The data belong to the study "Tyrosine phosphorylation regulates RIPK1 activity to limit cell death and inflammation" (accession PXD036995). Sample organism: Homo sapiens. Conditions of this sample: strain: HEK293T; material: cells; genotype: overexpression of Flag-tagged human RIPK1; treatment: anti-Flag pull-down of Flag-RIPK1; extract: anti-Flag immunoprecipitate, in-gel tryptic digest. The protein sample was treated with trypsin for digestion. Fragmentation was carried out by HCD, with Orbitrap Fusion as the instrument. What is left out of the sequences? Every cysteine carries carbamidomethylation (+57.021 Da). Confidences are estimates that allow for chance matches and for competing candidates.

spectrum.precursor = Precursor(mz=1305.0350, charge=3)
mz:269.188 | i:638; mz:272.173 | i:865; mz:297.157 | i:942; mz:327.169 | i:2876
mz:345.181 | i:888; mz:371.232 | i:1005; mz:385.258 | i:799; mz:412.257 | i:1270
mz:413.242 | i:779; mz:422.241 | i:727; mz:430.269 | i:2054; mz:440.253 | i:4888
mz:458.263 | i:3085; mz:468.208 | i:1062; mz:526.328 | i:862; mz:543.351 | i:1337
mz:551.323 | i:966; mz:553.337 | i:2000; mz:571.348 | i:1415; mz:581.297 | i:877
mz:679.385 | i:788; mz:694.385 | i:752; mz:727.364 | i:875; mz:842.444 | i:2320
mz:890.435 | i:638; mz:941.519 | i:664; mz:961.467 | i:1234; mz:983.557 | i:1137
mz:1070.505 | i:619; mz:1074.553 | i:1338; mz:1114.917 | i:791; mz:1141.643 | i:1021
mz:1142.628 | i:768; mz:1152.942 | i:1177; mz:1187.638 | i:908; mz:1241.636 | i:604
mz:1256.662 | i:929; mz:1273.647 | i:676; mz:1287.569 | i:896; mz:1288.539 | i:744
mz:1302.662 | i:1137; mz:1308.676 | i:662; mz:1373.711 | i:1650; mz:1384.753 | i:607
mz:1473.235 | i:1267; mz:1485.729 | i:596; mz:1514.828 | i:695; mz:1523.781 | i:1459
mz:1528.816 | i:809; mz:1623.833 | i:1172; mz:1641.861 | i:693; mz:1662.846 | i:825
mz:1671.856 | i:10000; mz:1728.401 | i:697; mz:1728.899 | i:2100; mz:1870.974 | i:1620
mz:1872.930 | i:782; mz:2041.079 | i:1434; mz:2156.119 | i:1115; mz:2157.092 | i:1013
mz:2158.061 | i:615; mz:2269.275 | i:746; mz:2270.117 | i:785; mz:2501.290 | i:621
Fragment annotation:
551.32 → y_4
679.39 → y_5 +Q
842.44 → y_6 +Y
941.52 → y_7 +V
1141.64 → y_9 +SL
1256.66 → y_10 +D
1384.75 → y_11 +K
1641.86 → y_13 +QE
1870.97 → y_15 +TQ
2041.08 → y_17 +AV
2156.12 → y_18 +D
1308.68 → y_22 2+
1523.78 → y_26 2+
1671.86 → y_29 2+ +PAQ
1728.40 → y_30 2+ +L
345.18 → b_4
458.26 → b_5 +L
571.35 → b_6 +L
371.23 → y_3-NH3
1623.83 → y_13-H2O
1662.85 → y_29-H2O 2+
327.17 → b_4-H2O
440.25 → b_5-H2O
553.34 → b_6-H2O
430.27 → a_5
543.35 → a_6
297.16 → internal PAQ
413.24 → internal ALLD
1728.90 → y_30 2+ isotope
Potential peptides:
* SLSGLLPAQTSLEYALLDAVTQQEKDSLVYQYLQK [0.99]
Molecular formula: C176H282N42O58
Precursor mass error: +10.8 ppm
Bonds covered: 16 of 34
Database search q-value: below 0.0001
Source protein: NHL repeat-containing protein 2 (NHLRC2, Q8NBF2)